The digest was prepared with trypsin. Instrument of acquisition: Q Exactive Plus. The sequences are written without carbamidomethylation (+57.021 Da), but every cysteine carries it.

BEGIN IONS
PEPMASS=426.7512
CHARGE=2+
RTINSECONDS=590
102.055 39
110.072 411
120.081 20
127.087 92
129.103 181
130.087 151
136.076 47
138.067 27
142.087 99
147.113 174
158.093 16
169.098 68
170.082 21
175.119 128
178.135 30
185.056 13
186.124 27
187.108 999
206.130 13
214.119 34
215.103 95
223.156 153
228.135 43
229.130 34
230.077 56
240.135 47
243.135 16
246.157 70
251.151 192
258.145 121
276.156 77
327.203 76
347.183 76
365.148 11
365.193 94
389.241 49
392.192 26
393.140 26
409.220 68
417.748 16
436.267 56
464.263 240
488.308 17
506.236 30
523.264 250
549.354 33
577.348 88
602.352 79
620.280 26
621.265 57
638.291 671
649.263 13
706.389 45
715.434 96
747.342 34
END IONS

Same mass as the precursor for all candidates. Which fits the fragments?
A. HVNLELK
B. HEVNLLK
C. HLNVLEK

C

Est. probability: 99%
Assigned peaks: imm. E = 102.055; imm. H = 110.072; y1-H2O = 129.103; y1-NH3 = 130.087; y1 = 147.113; a2 = 223.156; b2 = 251.151; y2-H2O = 258.145; y2 = 276.156; int(LNV) = 327.203; b3-H2O = 347.183; b3 = 365.193; y3 = 389.241; p-H2O²⁺ = 417.748; a4 = 436.267; b4 = 464.263; y4 = 488.308; a5 = 549.354; b5 = 577.348; y5 = 602.352; b6 = 706.389; y6 = 715.434